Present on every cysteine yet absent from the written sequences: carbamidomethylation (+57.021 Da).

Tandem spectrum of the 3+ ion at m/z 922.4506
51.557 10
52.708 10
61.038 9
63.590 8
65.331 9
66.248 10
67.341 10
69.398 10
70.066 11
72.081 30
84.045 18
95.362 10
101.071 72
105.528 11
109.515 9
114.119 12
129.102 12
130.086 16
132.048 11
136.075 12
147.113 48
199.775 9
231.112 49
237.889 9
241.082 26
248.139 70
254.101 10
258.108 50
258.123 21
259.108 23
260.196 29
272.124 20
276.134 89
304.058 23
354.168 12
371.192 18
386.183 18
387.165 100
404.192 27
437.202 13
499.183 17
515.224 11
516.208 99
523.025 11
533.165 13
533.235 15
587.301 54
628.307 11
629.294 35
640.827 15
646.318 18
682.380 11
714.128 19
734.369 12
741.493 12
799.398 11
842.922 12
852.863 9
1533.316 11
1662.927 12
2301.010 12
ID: QFQELSSYVSGPYDQDAGYKELLK 90%
Mods: none | Calculated monoisotopic mass: 2764.3232 Da | Cleavages seen: 6 of 23 | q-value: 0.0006 | Protein match: Glucose-6-phosphate 1-dehydrogenase (CNAG_03245, J9VSV4) | Location: 91-114 | Measured neutral mass: 2764.330 Da | Residues whose order the peaks leave open: Q1-F2, S6-L22
Peak assignments: 147.11 (y1) | 260.20 (y2) | 276.13 (b2) | 404.19 (b3) | 533.24 (b4) | 646.32 (b5) | 129.10 (y1-H2O) | 130.09 (y1-NH3) | 258.12 (b2-H2O) | 259.11 (b2-NH3) | 386.18 (b3-H2O) | 387.17 (b3-NH3) | 515.22 (b4-H2O) | 516.21 (b4-NH3) | 628.31 (b5-H2O) | 629.29 (b5-NH3) | 101.07 (a1) | 248.14 (a2) | 258.11 (int. QE) | 371.19 (int. QEL) | 437.20 (int. SSYV) | 70.07 (imm. P) | 72.08 (imm. V) | 84.05 (imm. E-H2O) | 136.08 (imm. Y)

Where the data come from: The sample under study is from Cryptococcus neoformans VNI. The study asks how combined iron and copper exposure changes the cytoplasmic proteome of two clinical isolates of Cryptococcus neoformans var. grubii VNI with high and low pathogenicity. Each isolate was grown in minimal medium with or without 50 µM iron plus 500 µM copper, in four biological replicates, and the conditions were compared by label-free quantitative proteomics. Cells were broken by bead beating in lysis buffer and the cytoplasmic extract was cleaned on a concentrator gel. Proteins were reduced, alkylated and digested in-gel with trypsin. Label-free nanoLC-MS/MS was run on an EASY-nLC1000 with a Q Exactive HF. Conditions of this sample: strain: clinical isolate 2807 (VNI); material: cytoplasmic protein extract of yeast cells; medium: minimal medium. The protease used was trypsin. The peptides were measured on Q Exactive HF.